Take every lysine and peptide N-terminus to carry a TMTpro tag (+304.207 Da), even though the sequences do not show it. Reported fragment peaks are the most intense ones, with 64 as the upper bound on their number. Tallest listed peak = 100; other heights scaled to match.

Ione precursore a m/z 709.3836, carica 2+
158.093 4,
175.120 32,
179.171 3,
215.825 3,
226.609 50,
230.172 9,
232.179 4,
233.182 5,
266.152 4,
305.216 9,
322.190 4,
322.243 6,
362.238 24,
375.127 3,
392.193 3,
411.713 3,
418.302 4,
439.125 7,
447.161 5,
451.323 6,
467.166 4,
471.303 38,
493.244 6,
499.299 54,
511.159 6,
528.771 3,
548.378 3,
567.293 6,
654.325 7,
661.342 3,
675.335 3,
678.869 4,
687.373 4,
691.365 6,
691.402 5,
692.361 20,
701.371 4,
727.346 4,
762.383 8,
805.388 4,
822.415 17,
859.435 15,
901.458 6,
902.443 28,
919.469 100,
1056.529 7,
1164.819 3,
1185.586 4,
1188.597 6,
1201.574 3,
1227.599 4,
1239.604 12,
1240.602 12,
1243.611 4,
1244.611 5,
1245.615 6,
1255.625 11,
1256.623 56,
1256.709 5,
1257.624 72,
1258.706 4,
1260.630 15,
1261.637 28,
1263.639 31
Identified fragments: y9 = 919.469 | b2 = 499.299 | a2 = 471.303 | y1 = 175.120 | y9-NH3 = 902.443 | b1 = 362.238 | y8 = 822.415 | intact tag = 305.216 | y10 = 1056.529 | y6 = 654.325 | y9-H2O = 901.458 | y4-NH3 = 493.244 | y5 = 567.293 | y2 = 322.190 | y8-NH3 = 805.388 | int(PPA) = 266.152 | y1-NH3 = 158.093 | y8^2 = 411.713 | y10^2 = 528.771 | y3-NH3 = 392.193
Candidates:
1) GHPPASGTSFR - confident, 99%
Formula: C56[13C]7H97N17[15N]2O18
Calculated mass: 1416.7435 Da
Intensity explained: 43%
Backbone bonds with an ion: 7 of 10
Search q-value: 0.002
Organism: Mus musculus
Residues the ladder does not order: P4-A5, G7-S9

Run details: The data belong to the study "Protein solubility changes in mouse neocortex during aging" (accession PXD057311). This sample is of Mus musculus origin. Sample details: run type: fraction series; material: neocortex; fraction: basic pH fraction 54. The protease used was trypsin. Which instrument and fragmentation? Orbitrap Exploris 480 and HCD.